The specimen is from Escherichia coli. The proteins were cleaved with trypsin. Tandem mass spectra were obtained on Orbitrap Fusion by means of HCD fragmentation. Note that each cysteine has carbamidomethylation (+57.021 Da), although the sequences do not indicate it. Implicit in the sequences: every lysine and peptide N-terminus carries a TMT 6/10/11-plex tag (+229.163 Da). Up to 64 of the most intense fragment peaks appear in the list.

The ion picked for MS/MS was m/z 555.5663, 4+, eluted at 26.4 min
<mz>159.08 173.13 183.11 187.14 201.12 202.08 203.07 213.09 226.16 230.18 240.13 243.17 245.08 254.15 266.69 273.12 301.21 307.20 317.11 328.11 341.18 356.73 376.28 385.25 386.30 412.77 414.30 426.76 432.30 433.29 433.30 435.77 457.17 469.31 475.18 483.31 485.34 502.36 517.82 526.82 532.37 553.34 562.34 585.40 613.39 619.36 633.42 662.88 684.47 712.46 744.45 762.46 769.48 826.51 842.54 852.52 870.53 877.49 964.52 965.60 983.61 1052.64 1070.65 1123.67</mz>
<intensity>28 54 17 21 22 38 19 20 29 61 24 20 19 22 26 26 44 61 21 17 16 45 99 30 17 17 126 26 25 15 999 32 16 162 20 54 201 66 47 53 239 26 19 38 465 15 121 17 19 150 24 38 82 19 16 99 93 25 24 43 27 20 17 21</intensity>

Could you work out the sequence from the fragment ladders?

The precursor, m/z 555.5663 with charge state 4+, has neutral mass 2218.236 Da.

y ladder, read from the C-terminal end, beginning with water plus a proton (19.018):
y1 376.28: +357.26 = K(+229.16)
y2 433.30: +57.02 = G
y3 532.37: +99.07 = V
y4 633.42: +101.05 = T
y5 762.46: +129.04 = E
y6 877.49: +115.03 = D
y7 964.52: +87.03 = S
MH+ - last y ion: 1254.72 = a gap (residues unknown)

b-ion series, N-terminus onward, starting at 1.007 (a proton):
b1 301.21: +300.20 = A with the terminal +229.16
b2 414.30: +113.09 = L/I
b3 485.34: +71.04 = A
b4 613.39: +128.05 = Q
b5 712.46: +99.07 = V
b6 769.48: +57.02 = G
b7 870.53: +101.05 = T
b8 983.61: +113.08 = L/I
b9 1070.65: +87.04 = S

From b 1070.65, y 964.52 and the neutral mass: 185.08 = a gap that may be A + N, or G + Q (this step gives no order)

Combined: ALAQVGTLS<gap 185.08>SDETVGK. These steps give only the mass of each gap. Read L as L or I.

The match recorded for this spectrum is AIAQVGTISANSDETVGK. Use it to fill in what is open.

185.08 = AN (calculated 185.080)
Its calculated mass is 2218.221 Da, and the precursor gives 2218.236.

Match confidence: near certain, 99%
Fragment matches: 159.08 is int GT, 173.13 is int IS-CO, 183.11 is int IS-H2O, 201.12 is int IS, 202.08 is int NS, 203.07 is int SD, 245.08 is int DE, 266.69 is y3++, 273.12 is int SAN, 301.21 is b1, 317.11 is int NSD, 376.28 is y1, 386.30 is a2, 414.30 is b2, 433.30 is y2, 485.34 is b3, 532.37 is y3, 585.40 is a4, 613.39 is b4, 633.42 is y4, 684.47 is a5, 712.46 is b5, 744.45 is y5-H2O, 762.46 is y5, 769.48 is b6, 842.54 is a7, 852.52 is b7-H2O, 870.53 is b7, 877.49 is y6, 964.52 is y7, 965.60 is b8-H2O, 983.61 is b8, 1052.64 is b9-H2O, 1070.65 is b9, 1123.67 is b10-H2O